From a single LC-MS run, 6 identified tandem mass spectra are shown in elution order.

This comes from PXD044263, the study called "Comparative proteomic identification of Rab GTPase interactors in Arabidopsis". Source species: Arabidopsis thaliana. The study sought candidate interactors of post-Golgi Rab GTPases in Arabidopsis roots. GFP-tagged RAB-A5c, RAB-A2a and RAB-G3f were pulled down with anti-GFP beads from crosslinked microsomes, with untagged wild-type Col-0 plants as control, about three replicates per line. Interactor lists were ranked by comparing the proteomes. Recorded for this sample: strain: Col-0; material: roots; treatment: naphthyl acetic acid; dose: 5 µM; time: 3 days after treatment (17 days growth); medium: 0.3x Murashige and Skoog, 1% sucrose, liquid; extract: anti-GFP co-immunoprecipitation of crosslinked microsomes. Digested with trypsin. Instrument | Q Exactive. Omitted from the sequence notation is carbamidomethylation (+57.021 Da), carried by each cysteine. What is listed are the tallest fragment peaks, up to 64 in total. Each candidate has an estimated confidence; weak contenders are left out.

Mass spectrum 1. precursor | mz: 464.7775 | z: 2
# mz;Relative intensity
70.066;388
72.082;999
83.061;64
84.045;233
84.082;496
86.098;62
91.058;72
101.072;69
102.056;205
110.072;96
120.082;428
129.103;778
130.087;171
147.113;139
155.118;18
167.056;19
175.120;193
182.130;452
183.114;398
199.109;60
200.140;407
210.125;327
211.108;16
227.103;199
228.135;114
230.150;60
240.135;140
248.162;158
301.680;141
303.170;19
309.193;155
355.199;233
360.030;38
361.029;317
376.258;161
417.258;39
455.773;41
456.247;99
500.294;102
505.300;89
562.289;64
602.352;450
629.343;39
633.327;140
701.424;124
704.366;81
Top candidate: QVVPEKTK
Confidence in the match: almost certain
Bonds covered: 6 of 7 | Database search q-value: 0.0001
Peak identities: 70.066 immonium P, 72.082 immonium V, 84.045 immonium E-H2O, 84.082 immonium K-NH3, 101.072 a1, 102.056 immonium E, 129.103 y1-H2O, 130.087 y1-NH3, 147.113 y1, 199.109 int. PE-CO, 200.140 a2, 210.125 b2-H2O, 211.108 b2-NH3, 227.103 int. PE, 228.135 b2, 230.150 y2-H2O, 248.162 y2, 301.680 y5++, 309.193 b3-H2O, 355.199 int. PEK, 376.258 y3, 455.773 precursor-H2O++, 456.247 int. PEKT, 505.300 y4, 602.352 y5, 701.424 y6

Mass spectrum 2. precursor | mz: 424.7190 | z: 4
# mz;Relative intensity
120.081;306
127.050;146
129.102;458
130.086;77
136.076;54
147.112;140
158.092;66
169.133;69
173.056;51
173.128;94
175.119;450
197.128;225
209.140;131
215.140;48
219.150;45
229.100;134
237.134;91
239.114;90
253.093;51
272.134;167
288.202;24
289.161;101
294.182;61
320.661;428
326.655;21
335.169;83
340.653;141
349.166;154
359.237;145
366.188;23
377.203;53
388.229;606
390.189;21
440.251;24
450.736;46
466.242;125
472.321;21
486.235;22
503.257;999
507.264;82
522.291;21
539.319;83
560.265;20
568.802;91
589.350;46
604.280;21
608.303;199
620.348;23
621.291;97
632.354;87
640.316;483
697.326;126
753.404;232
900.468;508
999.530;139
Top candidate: KGDGTTHVFLHDVNR
Confidence in the match: almost certain
Bonds covered: 9 of 14 | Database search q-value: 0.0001
Peak identities: 120.081 immonium F, 158.092 y1-NH3, 173.056 int. GD, 175.119 y1, 209.140 int. HV-CO, 237.134 int. HV, 239.114 int. TH, 253.093 int. HD, 272.134 y2-NH3, 289.161 y2, 320.661 y5++, 340.653 b7-NH3++, 349.166 b7++, 377.203 y6++, 388.229 y3, 390.189 b8-NH3++, 450.736 y7++, 486.235 y4-NH3, 503.257 y4, 560.265 b6, 568.802 y9++, 640.316 y5, 697.326 b7, 753.404 y6, 900.468 y7, 999.530 y8

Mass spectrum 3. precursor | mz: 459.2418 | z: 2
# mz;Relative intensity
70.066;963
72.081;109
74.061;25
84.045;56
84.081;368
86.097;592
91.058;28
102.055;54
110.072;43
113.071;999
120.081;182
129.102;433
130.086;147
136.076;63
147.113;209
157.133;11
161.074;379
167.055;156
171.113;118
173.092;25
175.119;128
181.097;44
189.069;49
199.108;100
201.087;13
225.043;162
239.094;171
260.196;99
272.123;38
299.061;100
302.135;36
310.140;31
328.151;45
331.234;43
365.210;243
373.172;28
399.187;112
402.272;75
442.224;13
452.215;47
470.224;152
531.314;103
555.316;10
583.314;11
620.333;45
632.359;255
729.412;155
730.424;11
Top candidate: GMPTEAALK
Confidence in the match: almost certain
Bonds covered: 7 of 8 | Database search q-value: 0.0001
Peak identities: 70.066 immonium P, 74.061 immonium T, 84.045 immonium E-H2O, 84.081 immonium K-NH3, 86.097 immonium L/I, 102.055 immonium E, 129.102 y1-H2O, 130.086 y1-NH3, 147.113 y1, 161.074 a2, 171.113 int. PT-CO, 173.092 int. EA-CO, 181.097 int. PT-H2O, 189.069 b2, 199.108 int. PT, 201.087 int. EA, 260.196 y2, 272.123 int. EAA, 302.135 int. TEA, 310.140 int. PTE-H2O, 328.151 int. PTE, 331.234 y3, 365.210 y7++, 373.172 int. TEAA, 399.187 int. PTEA, 402.272 y4, 470.224 int. PTEAA, 531.314 y5, 632.359 y6, 729.412 y7

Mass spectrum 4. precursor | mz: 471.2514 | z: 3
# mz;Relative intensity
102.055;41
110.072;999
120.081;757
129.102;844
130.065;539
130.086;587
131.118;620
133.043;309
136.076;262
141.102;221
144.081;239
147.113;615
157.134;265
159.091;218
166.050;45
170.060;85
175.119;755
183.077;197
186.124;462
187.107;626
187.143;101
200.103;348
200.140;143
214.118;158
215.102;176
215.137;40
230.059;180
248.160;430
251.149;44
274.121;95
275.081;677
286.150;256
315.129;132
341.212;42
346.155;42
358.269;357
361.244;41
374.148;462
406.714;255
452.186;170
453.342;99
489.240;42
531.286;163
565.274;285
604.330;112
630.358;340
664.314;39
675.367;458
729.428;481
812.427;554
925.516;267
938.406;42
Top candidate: LCNVLHANELTK
Confidence in the match: almost certain
Bonds covered: 8 of 11 | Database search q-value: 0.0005
Peak identities: 102.055 immonium E, 110.072 immonium H, 129.102 y1-H2O, 130.086 y1-NH3, 133.043 immonium C(cam), 147.113 y1, 248.160 y2, 274.121 b2, 315.129 int. ANE, 361.244 y3, 374.148 int. CNV, 406.714 y7++, 452.186 int. HANE, 604.330 y5, 675.367 y6, 812.427 y7, 925.516 y8

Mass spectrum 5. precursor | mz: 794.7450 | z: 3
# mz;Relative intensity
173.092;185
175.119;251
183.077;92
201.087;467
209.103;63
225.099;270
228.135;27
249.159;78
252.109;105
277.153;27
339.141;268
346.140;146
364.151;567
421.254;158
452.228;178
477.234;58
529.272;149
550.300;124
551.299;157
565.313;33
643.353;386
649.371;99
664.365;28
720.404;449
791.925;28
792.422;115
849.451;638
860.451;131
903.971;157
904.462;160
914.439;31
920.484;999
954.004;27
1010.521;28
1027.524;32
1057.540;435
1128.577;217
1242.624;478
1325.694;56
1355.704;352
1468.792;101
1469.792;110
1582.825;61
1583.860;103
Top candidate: EAYLVSHNLLNAHAEAVEVFR
Confidence in the match: almost certain
Bonds covered: 18 of 20 | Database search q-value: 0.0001
Peak identities: 173.092 a2, 175.119 y1, 183.077 b2-H2O, 201.087 b2, 209.103 int. AH, 225.099 int. SH, 228.135 int. NL, 249.159 int. YL-CO, 252.109 int. HN, 277.153 int. YL, 339.141 int. SHN, 346.140 b3-H2O, 364.151 b3, 421.254 y3, 452.228 y8-NH3++, 477.234 b4, 529.272 y9++, 550.300 y4, 649.371 y5, 720.404 y6, 791.925 y14++, 849.451 y7, 860.451 y15++, 903.971 y16++, 914.439 b8, 920.484 y8, 1027.524 b9, 1057.540 y9, 1128.577 y10, 1242.624 y11, 1325.694 b12, 1355.704 y12, 1468.792 y13, 1469.792 y13 13C, 1582.825 y14

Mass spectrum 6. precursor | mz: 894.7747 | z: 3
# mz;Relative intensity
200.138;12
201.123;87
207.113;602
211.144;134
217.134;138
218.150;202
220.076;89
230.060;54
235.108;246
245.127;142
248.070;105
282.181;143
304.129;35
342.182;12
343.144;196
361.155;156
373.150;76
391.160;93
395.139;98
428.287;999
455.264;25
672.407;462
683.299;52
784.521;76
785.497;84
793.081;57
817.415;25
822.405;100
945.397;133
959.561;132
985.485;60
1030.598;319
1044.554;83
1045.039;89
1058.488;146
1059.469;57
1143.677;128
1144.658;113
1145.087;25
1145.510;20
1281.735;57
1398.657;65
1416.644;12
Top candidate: AYCSLFDSSLEEHIASSLPFPLAK
Confidence in the match: highly likely
Bonds covered: 9 of 23 | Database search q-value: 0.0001
Peak identities: 200.138 y2-H2O, 201.123 y2-NH3, 207.113 a2, 211.144 int. LP, 217.134 int. PF-CO, 218.150 y2, 220.076 int. CS-CO, 230.060 int. CS-H2O, 235.108 b2, 245.127 int. PF, 248.070 int. CS, 282.181 int. PLA, 342.182 int. PFP, 343.144 int. CSL-H2O, 361.155 int. CSL, 395.139 b3, 428.287 y4, 455.264 int. LPFP, 672.407 y6, 785.497 y7, 959.561 y9, 1030.598 y10, 1143.677 y11